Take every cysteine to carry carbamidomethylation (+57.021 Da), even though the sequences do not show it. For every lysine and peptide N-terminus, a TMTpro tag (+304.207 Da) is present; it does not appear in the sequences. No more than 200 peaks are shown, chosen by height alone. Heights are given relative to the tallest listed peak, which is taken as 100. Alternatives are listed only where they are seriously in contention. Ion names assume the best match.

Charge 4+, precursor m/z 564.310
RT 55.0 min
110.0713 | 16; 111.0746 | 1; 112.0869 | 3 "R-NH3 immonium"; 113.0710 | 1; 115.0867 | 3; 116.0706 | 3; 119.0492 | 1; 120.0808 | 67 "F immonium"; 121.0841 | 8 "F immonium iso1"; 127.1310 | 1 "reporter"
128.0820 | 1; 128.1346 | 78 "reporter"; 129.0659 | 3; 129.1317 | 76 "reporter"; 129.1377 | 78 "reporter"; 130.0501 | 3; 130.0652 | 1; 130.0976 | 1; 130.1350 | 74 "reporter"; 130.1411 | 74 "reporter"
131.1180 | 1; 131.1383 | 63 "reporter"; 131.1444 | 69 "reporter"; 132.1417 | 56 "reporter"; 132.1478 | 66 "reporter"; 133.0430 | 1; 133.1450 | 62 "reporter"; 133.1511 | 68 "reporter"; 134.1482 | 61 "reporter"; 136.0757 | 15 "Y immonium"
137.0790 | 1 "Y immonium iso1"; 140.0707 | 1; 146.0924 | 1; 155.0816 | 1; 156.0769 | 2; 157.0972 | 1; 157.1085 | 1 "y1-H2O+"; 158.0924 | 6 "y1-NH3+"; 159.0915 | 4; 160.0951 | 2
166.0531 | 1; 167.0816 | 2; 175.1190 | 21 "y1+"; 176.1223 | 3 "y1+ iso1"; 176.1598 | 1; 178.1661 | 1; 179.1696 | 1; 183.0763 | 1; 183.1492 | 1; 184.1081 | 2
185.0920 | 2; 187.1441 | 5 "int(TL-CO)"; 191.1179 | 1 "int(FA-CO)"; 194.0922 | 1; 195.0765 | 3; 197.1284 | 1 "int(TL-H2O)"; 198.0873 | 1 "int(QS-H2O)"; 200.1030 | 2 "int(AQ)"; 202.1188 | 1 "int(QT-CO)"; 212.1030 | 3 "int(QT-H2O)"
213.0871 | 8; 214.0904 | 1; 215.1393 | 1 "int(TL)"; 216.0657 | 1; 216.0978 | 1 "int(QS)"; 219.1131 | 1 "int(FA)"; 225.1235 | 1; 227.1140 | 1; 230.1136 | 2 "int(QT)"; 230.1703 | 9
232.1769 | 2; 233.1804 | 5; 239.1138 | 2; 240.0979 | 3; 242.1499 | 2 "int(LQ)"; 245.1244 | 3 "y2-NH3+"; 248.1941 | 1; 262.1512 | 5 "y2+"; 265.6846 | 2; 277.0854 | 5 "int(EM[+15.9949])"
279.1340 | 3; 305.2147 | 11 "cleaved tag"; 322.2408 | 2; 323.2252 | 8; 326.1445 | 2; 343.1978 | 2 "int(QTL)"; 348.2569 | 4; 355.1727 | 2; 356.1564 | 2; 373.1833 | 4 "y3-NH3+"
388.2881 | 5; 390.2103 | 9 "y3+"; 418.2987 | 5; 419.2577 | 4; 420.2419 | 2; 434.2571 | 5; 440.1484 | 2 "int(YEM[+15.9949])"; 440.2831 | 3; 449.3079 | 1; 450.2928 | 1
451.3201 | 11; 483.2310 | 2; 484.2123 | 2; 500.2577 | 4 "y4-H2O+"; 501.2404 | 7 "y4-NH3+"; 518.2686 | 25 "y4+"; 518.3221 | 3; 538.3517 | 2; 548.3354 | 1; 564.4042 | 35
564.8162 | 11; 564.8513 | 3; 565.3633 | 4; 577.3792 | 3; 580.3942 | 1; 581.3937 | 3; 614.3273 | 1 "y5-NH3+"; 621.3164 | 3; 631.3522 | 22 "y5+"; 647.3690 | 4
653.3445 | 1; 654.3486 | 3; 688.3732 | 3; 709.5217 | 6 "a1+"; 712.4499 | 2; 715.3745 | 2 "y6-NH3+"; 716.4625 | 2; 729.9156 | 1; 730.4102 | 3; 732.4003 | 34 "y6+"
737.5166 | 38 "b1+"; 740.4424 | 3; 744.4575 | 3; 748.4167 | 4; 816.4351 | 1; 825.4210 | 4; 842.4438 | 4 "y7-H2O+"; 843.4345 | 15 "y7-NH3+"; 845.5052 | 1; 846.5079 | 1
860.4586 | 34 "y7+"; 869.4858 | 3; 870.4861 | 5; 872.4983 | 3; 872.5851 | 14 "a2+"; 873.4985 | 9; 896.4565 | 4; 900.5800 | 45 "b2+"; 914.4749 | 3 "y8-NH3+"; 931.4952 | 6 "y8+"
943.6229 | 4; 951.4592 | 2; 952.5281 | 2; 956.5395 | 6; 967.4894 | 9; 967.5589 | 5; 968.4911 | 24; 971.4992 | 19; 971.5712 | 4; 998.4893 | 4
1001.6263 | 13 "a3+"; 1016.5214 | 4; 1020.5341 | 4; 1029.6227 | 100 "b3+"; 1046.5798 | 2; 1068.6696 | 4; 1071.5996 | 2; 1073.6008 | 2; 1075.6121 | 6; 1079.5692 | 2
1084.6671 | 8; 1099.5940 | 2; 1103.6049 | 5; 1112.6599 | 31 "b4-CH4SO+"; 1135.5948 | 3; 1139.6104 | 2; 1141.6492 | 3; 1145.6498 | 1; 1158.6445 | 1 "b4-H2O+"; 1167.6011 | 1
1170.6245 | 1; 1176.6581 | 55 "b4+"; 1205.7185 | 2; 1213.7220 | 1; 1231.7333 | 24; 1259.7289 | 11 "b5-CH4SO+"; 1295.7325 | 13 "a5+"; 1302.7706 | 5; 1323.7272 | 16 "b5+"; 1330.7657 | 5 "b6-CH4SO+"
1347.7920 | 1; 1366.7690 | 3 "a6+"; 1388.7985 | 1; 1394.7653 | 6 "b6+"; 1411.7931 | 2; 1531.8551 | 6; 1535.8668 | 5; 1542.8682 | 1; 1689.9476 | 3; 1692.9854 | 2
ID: KYEM[+15.9949]FAQTLQQSR (confidence 99%)
Molecular formula: C87[13C]14H162N22[15N]4O29S
Theoretical neutral mass: 2253.2073 Da
Cleavages seen: 12 of 12
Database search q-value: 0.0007
From protein: Transitional endoplasmic reticulum ATPase (Vcp, P46462)
Location: 754-766
Protein's organism: Rattus norvegicus
Order not fixed by the main ion series: none

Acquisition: Taxon: Rattus norvegicus. Conditions of this sample: material: hippocampus; time: aged (70 weeks old at start); tmt mix: ethanol gavage and water gavage rats; fraction: 13. The digest was prepared with trypsin. The peptides were measured on Q Exactive HF.